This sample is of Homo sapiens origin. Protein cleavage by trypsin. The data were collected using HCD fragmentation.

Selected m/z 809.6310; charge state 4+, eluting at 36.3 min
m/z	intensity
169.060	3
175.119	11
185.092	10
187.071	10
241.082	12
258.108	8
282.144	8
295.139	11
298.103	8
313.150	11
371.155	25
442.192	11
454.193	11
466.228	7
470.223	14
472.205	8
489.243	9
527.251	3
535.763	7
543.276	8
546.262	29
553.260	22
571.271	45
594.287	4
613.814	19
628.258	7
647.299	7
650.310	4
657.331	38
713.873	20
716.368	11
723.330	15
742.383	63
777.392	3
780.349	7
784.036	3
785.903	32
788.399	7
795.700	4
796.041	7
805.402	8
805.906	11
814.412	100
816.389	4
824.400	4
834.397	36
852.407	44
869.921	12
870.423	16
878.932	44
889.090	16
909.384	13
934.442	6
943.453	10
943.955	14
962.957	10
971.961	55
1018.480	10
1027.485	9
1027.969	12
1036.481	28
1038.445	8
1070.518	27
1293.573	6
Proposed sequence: VPSGETPPSPSQEGEEGSGLSRPGEAGLGGQER
Match confidence: 98%
Alternative assignments: none found
Modified residues: none; Chemical formula: C132H211N41O54; Monoisotopic mass: 3234.5025 Da; Mass error: -2.4 ppm; Intensity explained: 89%; Bond coverage: 18 of 32; From protein: Zinc finger protein 219 (ZNF219, Q9P2Y4); Species: Homo sapiens; Residues whose order the peaks leave open: V1-E5, P7-S9, P10-S11, Q12-E13, P23-A26, G27-L28, G30-E32
Identified fragments: 175.12 is y(1), 489.24 is y(4), 546.26 is y(5), 716.37 is y(7), 1070.52 is y(11), 535.76 is y(11)++, 613.81 is y(12)++, 657.33 is y(13)++, 713.87 is y(14)++, 742.38 is y(15)++, 785.90 is y(16)++, 814.41 is y(17)++, 543.28 is y(17)+++, 878.93 is y(18)++, 943.45 is y(19)++, 971.96 is y(20)++, 889.09 is y(27)+++, 470.22 is b(5), 571.27 is b(6), 852.41 is b(9), 1036.48 is b(11), 527.25 is y(11)-NH3++, 777.39 is y(16)-NH3++, 805.40 is y(17)-H2O++, 805.91 is y(17)-NH3++, 869.92 is y(18)-H2O++, 870.42 is y(18)-NH3++, 934.44 is y(19)-H2O++, 962.96 is y(20)-H2O++, 1027.49 is y(21)-H2O++, 1027.97 is y(21)-NH3++, 553.26 is b(6)-H2O, 650.31 is b(7)-H2O, 834.40 is b(9)-H2O, 1018.48 is b(11)-H2O, 169.06 is GE-H2O internal, 185.09 is PS internal, 187.07 is GE internal, 258.11 is QE internal, 282.14 is PPS internal, 295.14 is PSQ-H2O internal, 313.15 is PSQ internal, 371.16 is PSGE internal, 442.19 is PSQE internal, 466.23 is PPSPS internal, 472.21 is PSGET internal, 594.29 is PPSPSQ internal, 628.26 is PSQEGE internal, 943.96 is y(19)++ M+1